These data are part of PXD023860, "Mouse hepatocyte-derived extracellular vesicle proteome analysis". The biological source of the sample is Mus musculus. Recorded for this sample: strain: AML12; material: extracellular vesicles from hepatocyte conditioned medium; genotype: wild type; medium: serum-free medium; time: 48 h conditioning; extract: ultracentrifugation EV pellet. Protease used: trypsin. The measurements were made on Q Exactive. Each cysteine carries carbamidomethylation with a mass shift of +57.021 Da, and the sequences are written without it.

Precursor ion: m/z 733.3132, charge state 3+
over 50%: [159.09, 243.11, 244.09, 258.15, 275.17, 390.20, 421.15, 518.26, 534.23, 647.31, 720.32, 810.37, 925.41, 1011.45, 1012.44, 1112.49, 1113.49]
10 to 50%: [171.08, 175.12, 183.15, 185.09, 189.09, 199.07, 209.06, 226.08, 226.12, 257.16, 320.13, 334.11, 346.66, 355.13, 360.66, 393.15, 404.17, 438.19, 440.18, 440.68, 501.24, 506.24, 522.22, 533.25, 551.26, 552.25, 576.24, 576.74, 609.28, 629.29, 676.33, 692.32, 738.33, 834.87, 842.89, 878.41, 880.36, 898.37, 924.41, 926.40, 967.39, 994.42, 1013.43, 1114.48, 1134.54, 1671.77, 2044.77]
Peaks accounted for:
m/z 159.09: imm(W)
m/z 171.08: internal ST-H2O
m/z 189.09: internal ST
m/z 244.09: internal QD
m/z 257.16: y2-H2O+
m/z 258.15: y2-NH3+
m/z 275.17: y2+
m/z 360.66: b6-H2O++
m/z 390.20: y3+
m/z 421.15: b4-H2O+
m/z 440.68: b7-H2O++
m/z 501.24: y4-NH3+
m/z 518.26: y4+
m/z 534.23: b5-H2O+
m/z 552.25: b5+
m/z 629.29: y5-H2O+
m/z 647.31: y5+
m/z 720.32: b6-H2O+
m/z 738.33: b6+
m/z 810.37: y6+
m/z 880.36: b7-H2O+
m/z 898.37: b7+
m/z 924.41: y7+
m/z 967.39: b8-H2O+
m/z 994.42: y8-NH3+
m/z 1011.45: y8+
m/z 1112.49: y9+
m/z 1113.49: y9+ iso1
Peptide candidates:
1. Q[+0.9840]DGHLWCSTTSNYEQDQK, possible
2. QDGHLWCSTTSN[+0.9840]YEQDQK, possible
Observed mass: 2196.918 Da